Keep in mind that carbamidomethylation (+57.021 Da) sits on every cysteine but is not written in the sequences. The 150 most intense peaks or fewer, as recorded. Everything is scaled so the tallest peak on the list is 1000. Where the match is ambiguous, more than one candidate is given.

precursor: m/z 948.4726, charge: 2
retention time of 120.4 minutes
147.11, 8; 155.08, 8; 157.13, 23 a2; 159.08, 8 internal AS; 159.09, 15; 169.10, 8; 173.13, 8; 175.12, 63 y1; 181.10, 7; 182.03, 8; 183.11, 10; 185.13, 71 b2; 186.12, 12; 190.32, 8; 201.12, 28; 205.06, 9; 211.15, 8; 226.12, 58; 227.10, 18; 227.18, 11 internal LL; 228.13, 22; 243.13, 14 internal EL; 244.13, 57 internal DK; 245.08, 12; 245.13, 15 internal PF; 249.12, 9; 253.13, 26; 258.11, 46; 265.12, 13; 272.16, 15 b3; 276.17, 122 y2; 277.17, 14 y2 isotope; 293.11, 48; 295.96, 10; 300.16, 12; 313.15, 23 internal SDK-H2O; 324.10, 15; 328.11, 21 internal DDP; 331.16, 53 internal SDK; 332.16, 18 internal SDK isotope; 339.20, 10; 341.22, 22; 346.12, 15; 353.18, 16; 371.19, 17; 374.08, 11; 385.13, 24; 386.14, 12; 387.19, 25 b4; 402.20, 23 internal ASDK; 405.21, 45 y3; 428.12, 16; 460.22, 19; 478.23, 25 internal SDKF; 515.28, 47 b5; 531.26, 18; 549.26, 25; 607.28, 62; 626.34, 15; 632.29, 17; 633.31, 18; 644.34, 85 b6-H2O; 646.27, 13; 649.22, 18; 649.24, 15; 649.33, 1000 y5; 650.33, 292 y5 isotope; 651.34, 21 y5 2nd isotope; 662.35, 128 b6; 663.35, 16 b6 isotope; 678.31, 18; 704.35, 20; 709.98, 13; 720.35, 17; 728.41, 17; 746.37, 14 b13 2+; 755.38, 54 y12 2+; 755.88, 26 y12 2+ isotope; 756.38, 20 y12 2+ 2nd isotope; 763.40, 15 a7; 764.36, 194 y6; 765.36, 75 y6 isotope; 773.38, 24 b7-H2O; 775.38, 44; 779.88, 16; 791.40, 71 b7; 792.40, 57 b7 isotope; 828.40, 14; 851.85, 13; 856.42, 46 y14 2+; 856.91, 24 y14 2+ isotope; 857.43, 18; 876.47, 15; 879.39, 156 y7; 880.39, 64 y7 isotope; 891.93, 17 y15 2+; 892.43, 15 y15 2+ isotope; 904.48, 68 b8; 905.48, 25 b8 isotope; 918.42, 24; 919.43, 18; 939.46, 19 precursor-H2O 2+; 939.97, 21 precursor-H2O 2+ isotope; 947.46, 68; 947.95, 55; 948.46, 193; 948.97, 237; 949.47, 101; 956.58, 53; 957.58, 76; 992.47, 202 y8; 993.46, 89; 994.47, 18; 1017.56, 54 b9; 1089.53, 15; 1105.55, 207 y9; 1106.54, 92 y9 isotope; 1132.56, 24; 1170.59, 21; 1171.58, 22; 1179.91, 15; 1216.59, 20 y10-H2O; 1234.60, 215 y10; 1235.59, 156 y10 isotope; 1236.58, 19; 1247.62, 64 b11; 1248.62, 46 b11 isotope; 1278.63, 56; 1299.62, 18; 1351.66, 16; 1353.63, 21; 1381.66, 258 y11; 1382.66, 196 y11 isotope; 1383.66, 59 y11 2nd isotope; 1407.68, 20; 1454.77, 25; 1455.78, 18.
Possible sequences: {"IASDKFELLDDPFETR": "50%", "IASDKFELIDDPFETR": "50%"}
Leucine and isoleucine cannot be told apart here.
Precursor neutral mass: 1894.931 Da

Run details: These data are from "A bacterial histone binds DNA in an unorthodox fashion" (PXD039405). The sample: organism: Bdellovibrio bacteriovorus; material: cells; extract: whole cell extract; method: Q Exactive, HCD, 120 min gradient. Proteolytic enzyme: trypsin. Peptides were fragmented with HCD.